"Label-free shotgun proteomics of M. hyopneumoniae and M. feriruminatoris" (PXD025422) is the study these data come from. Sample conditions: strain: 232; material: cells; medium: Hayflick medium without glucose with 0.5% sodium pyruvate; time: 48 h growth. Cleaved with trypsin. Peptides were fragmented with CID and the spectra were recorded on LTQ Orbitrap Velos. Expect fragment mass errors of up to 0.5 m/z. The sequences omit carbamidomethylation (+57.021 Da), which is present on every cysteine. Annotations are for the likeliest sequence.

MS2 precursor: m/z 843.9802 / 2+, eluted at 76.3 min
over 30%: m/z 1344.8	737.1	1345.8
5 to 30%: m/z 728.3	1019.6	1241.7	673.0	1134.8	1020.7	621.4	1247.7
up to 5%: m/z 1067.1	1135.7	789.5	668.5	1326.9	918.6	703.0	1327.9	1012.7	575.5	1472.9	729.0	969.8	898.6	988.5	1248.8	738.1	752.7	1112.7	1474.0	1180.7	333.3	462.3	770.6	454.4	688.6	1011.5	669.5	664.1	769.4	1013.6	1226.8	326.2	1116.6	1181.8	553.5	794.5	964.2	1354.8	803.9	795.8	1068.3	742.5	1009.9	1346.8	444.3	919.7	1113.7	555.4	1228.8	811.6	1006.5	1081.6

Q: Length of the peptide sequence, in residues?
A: A total of 15 residues.

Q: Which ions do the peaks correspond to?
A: y5 (575.5); y7 (789.5); y8 (918.6); y9 (1019.6); y10 (1134.8); y11 (1247.7); y12 (1344.8); y12²⁺ (673.0); y13 (1472.9); y13²⁺ (737.1); b6 (668.5); b8 (898.6); b10 (1112.7); y13-H2O²⁺ (728.3); b6 isotope (669.5); y8 isotope (919.7); y9 isotope (1020.7); b10 isotope (1113.7); y10 isotope (1135.7); y11 isotope (1248.8); y12 isotope (1345.8); y13 isotope (1474.0)

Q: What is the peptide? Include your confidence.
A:
1. TIKPLDTETIIESVK (99%)

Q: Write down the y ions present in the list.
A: y5, y7, y8, y9, y10, y11, y12 and y13.

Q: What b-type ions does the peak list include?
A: b6, b8 and b10.